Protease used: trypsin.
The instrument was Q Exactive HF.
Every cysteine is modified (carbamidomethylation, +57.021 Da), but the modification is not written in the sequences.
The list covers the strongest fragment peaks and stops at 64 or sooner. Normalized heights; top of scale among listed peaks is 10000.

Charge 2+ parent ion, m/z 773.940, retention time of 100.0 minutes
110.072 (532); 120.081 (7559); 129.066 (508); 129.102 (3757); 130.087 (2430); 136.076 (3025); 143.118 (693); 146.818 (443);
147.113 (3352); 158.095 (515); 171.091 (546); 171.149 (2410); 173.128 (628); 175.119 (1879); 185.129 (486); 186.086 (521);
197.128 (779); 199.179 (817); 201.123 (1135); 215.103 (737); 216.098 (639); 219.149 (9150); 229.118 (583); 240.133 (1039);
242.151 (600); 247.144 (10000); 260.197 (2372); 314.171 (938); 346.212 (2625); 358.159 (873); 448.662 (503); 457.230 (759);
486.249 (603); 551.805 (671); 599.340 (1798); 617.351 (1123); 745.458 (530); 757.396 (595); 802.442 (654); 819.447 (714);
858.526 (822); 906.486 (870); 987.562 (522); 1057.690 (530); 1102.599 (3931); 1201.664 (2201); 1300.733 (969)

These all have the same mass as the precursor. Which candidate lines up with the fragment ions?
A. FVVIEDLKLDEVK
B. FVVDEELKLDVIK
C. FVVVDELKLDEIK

C, namely FVVVDELKLDEIK.

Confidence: 0.99
Annotated peaks: b2 at 247.144, a2 at 219.149, immonium F at 120.081, y9 at 1102.599, y1-18 at 129.102, y1 at 147.113, b3 at 346.212, y1-17 at 130.087, y2 at 260.197, y10 at 1201.664, y5-18 at 599.340, internal-LD-28 at 201.123, y5 at 617.351, y11 at 1300.733, internal-VVD at 314.171, internal-DEL at 358.159, y7 at 858.526, internal-VDEL at 457.230, internal-VD at 215.103, y9^2 at 551.805, b7 at 802.442, y4-18 at 486.249, internal-LD at 229.118, y8 at 987.562